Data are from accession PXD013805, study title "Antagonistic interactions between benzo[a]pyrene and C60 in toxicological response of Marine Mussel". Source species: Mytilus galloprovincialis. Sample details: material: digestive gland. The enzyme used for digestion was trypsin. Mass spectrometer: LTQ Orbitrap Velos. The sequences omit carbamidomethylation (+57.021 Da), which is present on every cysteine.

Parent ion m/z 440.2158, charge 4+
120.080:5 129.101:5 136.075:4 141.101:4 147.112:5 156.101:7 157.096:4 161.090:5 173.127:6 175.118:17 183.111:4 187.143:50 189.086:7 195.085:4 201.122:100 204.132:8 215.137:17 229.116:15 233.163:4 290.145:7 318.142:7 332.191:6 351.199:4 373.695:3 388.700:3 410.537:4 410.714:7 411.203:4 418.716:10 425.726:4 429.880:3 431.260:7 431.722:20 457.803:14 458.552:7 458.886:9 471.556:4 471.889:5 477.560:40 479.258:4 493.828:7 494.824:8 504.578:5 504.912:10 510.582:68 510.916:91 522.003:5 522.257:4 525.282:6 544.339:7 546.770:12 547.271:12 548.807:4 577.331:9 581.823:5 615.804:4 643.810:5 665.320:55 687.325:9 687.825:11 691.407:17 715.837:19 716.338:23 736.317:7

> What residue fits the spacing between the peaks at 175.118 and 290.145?
Peak-to-peak difference 115.027; matches aspartate (D), residue mass 115.027.

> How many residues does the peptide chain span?
Residue count: 16.

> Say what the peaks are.
175.118  y1 +R
290.145  y2 +D
736.317  y6
546.770  y9²⁺ +SIR
410.537  y10³⁺ +H
643.810  y11²⁺ +G
687.325  y12²⁺ +S
458.552  y12³⁺
715.837  y13²⁺ +G
477.560  y13³⁺
510.582  y14³⁺ +V
229.116  b2 +DI
201.122  a2
318.142  int PGY
136.075  imm(Y)
458.886  y12³⁺ M+1
510.916  y14³⁺ M+1
547.271  y9²⁺ M+1
687.825  y12²⁺ M+1
716.338  y13²⁺ M+1

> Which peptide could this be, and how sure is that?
{"DIVGSGHSIRPGYEDR": 0.99}